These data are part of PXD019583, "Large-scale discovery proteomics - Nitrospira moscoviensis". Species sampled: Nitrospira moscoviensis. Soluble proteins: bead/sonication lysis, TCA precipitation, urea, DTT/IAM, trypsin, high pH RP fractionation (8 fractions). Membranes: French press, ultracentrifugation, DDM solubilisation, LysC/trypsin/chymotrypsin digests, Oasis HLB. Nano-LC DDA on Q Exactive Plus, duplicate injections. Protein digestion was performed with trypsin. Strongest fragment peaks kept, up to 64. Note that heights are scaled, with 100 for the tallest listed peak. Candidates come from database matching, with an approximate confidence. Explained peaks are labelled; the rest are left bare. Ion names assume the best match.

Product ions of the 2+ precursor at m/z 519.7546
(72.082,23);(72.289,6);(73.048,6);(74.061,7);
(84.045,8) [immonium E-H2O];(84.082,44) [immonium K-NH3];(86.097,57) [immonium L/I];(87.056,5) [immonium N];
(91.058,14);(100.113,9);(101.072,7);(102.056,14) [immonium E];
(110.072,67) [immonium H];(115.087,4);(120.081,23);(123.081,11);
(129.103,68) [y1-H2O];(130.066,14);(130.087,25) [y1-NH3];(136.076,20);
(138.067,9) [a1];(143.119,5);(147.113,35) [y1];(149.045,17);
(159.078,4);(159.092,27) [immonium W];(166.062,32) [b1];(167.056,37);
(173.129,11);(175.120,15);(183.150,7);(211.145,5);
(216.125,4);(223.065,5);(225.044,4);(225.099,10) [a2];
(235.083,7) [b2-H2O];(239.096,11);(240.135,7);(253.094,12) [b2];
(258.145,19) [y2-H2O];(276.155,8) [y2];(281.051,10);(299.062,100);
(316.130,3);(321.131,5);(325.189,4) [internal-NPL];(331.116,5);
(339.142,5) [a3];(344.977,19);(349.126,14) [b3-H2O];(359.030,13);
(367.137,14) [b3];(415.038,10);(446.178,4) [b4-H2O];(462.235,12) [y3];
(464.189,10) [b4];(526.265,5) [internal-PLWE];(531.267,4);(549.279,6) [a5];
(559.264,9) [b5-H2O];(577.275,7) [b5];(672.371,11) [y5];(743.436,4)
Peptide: [Formyl]-HSNPLWEK
Conf.: strong, 85%
Modified residues: formylation on the N-terminus; Chemical formula: C47H67N13O14; Mass error: +1.5 ppm; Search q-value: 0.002; Residues the ladder does not order: none